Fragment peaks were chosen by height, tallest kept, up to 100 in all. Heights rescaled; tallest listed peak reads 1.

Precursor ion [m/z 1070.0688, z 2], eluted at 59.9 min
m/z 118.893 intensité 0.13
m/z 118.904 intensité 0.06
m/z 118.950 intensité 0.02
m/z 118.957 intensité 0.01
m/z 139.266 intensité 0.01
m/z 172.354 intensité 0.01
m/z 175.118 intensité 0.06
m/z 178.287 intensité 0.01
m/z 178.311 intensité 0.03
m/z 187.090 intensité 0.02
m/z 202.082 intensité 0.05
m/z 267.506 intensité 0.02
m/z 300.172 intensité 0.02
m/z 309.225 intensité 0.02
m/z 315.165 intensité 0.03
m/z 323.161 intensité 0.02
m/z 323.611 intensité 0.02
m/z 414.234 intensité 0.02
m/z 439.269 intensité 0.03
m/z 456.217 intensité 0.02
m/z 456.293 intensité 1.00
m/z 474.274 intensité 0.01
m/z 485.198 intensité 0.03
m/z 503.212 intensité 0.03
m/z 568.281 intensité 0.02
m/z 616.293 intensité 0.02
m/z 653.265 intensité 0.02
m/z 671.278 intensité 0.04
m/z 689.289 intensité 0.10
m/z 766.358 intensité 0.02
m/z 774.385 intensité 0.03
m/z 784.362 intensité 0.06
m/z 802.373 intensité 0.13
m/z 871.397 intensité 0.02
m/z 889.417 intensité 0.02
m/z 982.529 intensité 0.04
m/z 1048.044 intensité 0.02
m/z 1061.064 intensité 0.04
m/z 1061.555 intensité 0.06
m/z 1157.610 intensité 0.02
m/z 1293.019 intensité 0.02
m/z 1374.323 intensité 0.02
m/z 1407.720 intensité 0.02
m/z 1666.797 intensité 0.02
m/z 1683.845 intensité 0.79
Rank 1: SNIVVMAATNRPNSIDPALR (0.90)
PTMs: none
Elemental formula: C90H155N29O29S
Monoisotopic mass: 2138.1266 Da
Share of listed intensity explained: 67%
Bonds covered: 6 of 19
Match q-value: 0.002
Order not fixed by the main ion series: S1-N2, V5-R11, P12-D16, P17-L19
Fragment annotation: y4 at 456.293 | b16 at 1683.845 | y1 at 175.118 | parent-NH3²⁺ at 1061.555 | b2 at 202.082 | parent-H2O²⁺ at 1061.064 | y9 at 982.529 | b3 at 315.165 | y4-NH3 at 439.269 | b11 at 1157.610 | b4 at 414.234 | y13-NH3 at 1407.720

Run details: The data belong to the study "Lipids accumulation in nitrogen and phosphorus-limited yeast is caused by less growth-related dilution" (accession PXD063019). Organisms in this study: Yarrowia lipolytica and Rhodotorula toruloides. The sample: strain: IFO0880; material: cells; method: label-free data-dependent acquisition, Orbitrap Fusion Lumos. Proteolytic enzyme: trypsin. These are HCD spectra.